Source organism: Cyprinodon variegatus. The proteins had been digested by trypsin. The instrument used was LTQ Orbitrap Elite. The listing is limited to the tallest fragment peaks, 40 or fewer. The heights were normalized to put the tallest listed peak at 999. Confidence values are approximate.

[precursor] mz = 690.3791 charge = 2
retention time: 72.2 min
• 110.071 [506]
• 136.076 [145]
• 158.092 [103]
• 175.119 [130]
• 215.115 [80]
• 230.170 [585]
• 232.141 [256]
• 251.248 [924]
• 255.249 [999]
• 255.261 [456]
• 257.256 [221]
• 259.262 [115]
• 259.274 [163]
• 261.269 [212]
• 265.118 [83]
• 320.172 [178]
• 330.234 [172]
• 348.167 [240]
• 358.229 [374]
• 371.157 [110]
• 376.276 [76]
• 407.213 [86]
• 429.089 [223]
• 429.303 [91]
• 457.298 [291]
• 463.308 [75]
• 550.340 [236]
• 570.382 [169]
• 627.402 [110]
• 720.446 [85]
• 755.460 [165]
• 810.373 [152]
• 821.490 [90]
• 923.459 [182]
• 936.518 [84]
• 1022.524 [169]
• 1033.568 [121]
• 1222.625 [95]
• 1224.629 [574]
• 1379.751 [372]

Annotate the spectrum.
- y1, 175.12
- y2, 232.14
- y7, 810.37
- y8, 923.46
- y9, 1022.52
- b1, 358.23
- b2, 457.30
- b3, 570.38
- b4, 627.40
- b5, 755.46
- y1-NH3, 158.09
- y2-NH3, 215.12
- a1, 330.23
- a2, 429.30
- p, 1379.75
- immonium Y, 136.08
- cleaved tag, 230.17

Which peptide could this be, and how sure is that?
(+229.16)-QVIGQTYEGR
How sure: almost certain

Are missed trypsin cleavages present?
Missed cleavages: none.

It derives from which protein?
Carboxypeptidase B (A0A3Q2G073), residues 148 to 157; the same sequence is also encoded elsewhere (other genes: 1).

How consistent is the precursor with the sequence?
The deviation from the calculated m/z of 690.3777 is +2.1 ppm.